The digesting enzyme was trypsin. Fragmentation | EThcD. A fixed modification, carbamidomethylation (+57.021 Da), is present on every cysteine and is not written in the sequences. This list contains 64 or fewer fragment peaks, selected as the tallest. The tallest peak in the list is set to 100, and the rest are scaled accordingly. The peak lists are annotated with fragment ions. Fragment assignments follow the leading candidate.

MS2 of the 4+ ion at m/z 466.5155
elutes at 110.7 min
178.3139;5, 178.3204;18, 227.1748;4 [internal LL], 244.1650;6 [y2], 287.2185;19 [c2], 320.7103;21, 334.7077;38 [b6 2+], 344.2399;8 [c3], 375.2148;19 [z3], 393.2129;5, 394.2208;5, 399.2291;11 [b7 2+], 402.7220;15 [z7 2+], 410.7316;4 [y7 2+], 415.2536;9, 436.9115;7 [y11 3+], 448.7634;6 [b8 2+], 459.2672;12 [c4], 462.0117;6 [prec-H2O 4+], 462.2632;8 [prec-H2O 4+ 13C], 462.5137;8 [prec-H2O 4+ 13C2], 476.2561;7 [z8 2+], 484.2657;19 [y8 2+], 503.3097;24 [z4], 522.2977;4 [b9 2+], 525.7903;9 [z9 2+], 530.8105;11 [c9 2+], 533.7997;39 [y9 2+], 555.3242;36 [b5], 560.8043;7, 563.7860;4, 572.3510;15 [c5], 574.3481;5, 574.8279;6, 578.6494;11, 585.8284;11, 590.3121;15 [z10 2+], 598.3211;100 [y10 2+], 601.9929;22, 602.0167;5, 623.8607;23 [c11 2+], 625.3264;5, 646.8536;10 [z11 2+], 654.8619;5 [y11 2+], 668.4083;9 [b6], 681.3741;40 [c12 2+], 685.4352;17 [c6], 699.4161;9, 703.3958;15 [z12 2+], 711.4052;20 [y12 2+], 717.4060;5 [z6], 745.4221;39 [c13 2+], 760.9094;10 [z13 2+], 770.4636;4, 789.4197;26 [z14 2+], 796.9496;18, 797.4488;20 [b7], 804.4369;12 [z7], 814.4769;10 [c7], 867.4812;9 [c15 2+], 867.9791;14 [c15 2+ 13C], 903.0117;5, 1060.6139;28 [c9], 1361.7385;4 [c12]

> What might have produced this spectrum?
LRGDLLEVFSVDKFPK
Estimated confidence: 99%
Other candidates: none close